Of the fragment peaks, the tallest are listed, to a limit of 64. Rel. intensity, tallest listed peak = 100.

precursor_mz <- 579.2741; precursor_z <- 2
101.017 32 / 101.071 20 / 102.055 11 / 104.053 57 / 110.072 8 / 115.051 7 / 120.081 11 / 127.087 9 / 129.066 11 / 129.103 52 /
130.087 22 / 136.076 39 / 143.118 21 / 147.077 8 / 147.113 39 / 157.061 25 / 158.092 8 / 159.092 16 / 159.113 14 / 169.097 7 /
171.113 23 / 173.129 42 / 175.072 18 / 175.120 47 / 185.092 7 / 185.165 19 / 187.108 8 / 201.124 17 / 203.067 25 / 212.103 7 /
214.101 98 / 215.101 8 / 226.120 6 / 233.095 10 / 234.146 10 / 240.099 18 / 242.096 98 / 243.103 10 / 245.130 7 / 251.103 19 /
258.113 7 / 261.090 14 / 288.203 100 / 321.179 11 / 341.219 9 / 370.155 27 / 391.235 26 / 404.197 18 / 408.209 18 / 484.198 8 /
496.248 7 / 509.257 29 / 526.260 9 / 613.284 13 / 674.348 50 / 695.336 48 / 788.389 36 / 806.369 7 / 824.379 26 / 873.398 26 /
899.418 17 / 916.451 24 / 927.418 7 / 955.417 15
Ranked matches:
1. VANPYSYTDK 75%
Measured neutral mass: 1156.534 Da
Matched peaks: 147.113 y1, 613.284 y5, 873.398 y7, 171.113 b2, 129.103 y1-H2O, 130.087 y1-NH3, 143.118 a2, 136.076 immonium Y

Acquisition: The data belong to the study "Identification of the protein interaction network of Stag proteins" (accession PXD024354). The analysed material came from Homo sapiens. Conditions of this sample: strain: HCT116 RAD21-mAID-mClover OsTIR1; material: chromatin-bound protein immunoprecipitate. Enzyme used for proteolysis: trypsin. Spectrometer: Q Exactive. The peak lists were processed by MaxQuant, which moves fragments of known charge to their 1+ m/z.